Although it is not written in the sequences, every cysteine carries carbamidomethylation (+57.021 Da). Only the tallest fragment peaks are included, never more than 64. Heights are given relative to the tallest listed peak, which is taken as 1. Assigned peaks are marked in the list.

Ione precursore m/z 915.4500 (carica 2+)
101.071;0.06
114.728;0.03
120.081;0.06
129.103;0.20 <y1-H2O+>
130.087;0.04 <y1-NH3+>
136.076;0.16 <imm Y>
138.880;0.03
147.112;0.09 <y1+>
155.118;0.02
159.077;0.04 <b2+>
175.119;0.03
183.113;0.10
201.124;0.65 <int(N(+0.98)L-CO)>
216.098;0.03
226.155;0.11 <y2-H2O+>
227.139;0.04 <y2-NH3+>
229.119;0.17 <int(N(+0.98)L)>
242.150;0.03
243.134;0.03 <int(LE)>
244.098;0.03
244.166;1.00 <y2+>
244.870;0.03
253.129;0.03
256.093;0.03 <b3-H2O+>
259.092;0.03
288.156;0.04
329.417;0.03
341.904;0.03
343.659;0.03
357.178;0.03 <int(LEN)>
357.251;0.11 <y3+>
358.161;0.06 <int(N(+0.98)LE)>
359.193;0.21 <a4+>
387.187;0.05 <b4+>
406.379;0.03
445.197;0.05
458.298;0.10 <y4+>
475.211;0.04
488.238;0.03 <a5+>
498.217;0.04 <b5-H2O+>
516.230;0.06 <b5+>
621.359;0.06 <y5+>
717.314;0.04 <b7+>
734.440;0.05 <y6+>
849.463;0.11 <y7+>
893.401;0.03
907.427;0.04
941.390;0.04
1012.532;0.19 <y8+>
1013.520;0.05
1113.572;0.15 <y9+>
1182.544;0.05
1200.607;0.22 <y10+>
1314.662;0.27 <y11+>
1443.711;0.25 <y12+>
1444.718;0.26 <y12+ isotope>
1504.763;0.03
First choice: ASN(+0.98)LENSTYDLYTIPK
Reliability: fairly high, 90%
Lower-ranked matches: none
Share of listed intensity explained: 83%; From protein: Coatomer subunit alpha (COPA, P53621); Precursor neutral mass: 1828.885 Da; Order taken from the database: A1-S2, N3-L4

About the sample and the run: Organism: Homo sapiens. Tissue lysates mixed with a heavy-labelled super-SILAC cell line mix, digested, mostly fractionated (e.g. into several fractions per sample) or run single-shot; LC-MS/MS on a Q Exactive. Sample details: material: cell line. The proteins were cleaved with trypsin. Fragmentation type: HCD.